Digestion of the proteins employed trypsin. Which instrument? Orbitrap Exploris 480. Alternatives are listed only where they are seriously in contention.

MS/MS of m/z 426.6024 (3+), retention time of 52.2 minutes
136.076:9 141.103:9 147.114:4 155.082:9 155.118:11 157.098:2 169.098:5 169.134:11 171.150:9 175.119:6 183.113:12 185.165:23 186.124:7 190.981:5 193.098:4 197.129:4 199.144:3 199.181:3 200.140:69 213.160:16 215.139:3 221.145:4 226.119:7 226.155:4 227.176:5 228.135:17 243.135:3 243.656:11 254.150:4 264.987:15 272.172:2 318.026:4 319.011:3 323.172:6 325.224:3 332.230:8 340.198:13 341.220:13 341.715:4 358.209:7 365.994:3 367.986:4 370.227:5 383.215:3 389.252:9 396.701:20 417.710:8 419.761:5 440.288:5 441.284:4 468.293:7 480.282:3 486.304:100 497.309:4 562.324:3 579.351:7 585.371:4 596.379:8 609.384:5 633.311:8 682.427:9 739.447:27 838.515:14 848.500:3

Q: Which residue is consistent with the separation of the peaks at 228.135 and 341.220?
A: Observed 113.085, residue mass 113.084, matched to leucine or isoleucine (L/I).

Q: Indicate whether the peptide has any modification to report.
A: Yes. Reportable: carbamidomethylation on K11.

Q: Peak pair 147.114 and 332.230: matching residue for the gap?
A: The two peaks differ by 185.116; this matches lysine (K) with carbamidomethylation, residue mass 185.116.

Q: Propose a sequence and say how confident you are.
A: NILVVGPVPGK[Carbamidomethyl]K (highly likely)

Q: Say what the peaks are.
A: {"147.114": "y1", "332.230": "y2", "389.252": "y3", "486.304": "y4", "243.656": "y4++", "585.371": "y5", "682.427": "y6", "341.715": "y6++", "739.447": "y7", "370.227": "y7++", "838.515": "y8", "419.761": "y8++", "228.135": "b2", "341.220": "b3", "440.288": "b4", "596.379": "b6", "468.293": "y4-H2O", "579.351": "b6-NH3", "200.140": "a2", "155.082": "internal GP", "157.098": "internal VG", "169.134": "internal PV-CO", "171.150": "internal VV-CO", "185.165": "internal LV-CO", "197.129": "internal PV", "199.144": "internal VV", "199.181": "internal IL-CO", "213.160": "internal LV", "227.176": "internal IL", "254.150": "internal VGP", "340.198": "internal PGK[Carbamidomethyl]"}

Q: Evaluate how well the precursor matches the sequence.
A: The theoretical value, m/z 426.6028, yields a relative error of -1.0 ppm.

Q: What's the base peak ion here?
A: At m/z 486.304: y4, corresponding to the last 4 residues (PGKK), charge 1+.

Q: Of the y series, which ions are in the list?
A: y1, y2, y3, y4, y5, y6, y7 and y8.